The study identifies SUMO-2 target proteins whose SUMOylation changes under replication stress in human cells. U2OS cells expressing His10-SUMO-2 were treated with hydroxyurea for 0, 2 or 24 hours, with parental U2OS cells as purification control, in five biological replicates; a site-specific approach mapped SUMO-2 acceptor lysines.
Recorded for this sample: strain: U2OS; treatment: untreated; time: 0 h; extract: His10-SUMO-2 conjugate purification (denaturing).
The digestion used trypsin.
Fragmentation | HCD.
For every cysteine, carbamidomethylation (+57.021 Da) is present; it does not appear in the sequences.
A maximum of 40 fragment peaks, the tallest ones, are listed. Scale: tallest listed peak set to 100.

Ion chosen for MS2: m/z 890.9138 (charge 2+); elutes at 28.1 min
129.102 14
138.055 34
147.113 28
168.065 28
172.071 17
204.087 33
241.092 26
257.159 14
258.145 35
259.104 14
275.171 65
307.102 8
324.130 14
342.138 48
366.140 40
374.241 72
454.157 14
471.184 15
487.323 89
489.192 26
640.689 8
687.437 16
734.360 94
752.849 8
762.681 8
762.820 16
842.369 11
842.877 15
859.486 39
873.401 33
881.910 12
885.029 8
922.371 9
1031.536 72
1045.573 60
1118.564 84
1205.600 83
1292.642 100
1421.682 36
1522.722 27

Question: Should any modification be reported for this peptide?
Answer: No, there is none to report.

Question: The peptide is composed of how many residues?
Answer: The peptide has 18 residues.

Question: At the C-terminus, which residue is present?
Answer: Lysine, i.e. K.

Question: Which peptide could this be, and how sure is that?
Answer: NGSTESSSGDGDTVLVQK
Certainty: very high
Other possibilities: none in contention

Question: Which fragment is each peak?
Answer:
- y1, 147.113
- y2, 275.171
- y3, 374.241
- y4, 487.323
- y6, 687.437
- y8, 859.486
- y10, 1031.536
- y11, 1118.564
- y12, 1205.600
- y13, 1292.642
- y14, 1421.682
- y15, 1522.722
- b2, 172.071
- b3, 259.104
- b5, 489.192
- y1-H2O, 129.102
- y2-H2O, 257.159
- y2-NH3, 258.145
- b3-H2O, 241.092
- b4-H2O, 342.138
- b5-H2O, 471.184
- precursor-H2O 2+, 881.910

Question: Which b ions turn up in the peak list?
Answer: b2, b3 and b5.

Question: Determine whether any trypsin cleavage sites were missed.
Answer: It has none.

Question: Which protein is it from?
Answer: Zinc finger protein 142 (ZNF142, P52746), residues 1081 to 1098.

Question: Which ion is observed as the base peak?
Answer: Identity of m/z 1292.642: y13 - the last 13 residues (SSSGDGDTVLVQK), charge 1+.